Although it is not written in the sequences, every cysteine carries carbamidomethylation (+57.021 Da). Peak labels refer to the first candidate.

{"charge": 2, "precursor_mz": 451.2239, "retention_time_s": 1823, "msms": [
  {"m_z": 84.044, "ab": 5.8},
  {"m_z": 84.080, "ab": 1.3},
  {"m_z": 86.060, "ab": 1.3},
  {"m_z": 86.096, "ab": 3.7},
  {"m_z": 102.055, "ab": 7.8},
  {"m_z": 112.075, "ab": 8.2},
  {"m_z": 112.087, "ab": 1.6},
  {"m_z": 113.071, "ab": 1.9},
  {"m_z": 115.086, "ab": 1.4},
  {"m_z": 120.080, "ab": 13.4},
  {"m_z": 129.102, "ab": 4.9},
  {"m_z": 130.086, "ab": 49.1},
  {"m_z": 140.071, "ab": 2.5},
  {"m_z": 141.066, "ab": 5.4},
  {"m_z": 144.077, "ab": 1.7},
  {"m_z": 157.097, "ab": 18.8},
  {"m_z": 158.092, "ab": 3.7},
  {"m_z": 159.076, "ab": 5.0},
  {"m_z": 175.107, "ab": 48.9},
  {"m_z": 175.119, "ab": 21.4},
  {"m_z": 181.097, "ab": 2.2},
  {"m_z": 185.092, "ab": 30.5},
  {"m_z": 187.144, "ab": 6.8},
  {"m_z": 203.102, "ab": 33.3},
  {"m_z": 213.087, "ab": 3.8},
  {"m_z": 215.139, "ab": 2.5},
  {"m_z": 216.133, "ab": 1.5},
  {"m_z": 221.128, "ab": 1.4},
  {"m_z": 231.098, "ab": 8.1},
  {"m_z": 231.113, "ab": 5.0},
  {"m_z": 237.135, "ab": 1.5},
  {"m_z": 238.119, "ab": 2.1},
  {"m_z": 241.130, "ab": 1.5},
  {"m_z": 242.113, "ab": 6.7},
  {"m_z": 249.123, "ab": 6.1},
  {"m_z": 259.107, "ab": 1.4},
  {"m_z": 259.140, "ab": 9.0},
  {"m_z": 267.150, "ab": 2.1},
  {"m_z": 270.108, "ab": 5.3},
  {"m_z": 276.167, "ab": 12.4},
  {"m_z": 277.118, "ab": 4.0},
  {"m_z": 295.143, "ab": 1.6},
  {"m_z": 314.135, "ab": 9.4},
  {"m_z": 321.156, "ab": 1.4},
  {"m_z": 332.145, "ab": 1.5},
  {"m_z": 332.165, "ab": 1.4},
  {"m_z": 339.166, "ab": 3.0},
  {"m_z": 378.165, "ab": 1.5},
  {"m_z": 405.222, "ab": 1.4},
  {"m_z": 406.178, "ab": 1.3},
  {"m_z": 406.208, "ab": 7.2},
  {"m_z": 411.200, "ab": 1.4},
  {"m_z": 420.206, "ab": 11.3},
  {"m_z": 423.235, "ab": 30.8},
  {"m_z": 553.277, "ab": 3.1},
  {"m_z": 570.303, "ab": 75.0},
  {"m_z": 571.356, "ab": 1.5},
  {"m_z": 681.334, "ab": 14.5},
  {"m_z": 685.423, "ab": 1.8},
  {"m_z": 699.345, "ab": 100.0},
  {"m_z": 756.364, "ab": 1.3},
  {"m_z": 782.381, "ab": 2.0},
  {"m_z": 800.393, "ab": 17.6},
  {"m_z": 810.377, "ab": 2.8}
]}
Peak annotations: y1 +R 175.119 | y2 +T 276.167 | y3 +F 423.235 | y4 +F 570.303 | y5 +E 699.345 | y6 +T 800.393 | b2 +TT 203.102 | b3 +E 332.145 | y1-NH3 158.092 | y2-NH3 259.140 | y3-H2O 405.222 | y3-NH3 406.208 | y4-NH3 553.277 | y5-H2O 681.334 | y6-H2O 782.381 | b2-H2O 185.092 | b3-H2O 314.135 | a2 175.107 | int. TE-H2O 213.087 | int. FT-CO 221.128 | int. TE 231.098 | int. FT-H2O 231.113 | int. FT 249.123 | int. EF-H2O 259.107 | int. FF-CO 267.150 | int. EF 277.118 | int. FF 295.143 | int. TEF 378.165 | E-H2O immonium 84.044 | E immonium 102.055 | R-NH3 immonium 112.087 | F immonium 120.080
Best candidate: TTEFFTR
P(correct): 99%
Chemical formula: C41H60N10O13
Share of listed intensity explained: 75%
Neutral mass: 900.433 Da
Residues whose order the peaks leave open: none

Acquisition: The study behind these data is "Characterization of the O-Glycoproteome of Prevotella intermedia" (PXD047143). This one is from Prevotella intermedia ATCC 25611 = DSM 20706. The sample: strain: ATCC 25611. Peptides were generated by digestion with trypsin. Spectrometer: Orbitrap Fusion Lumos.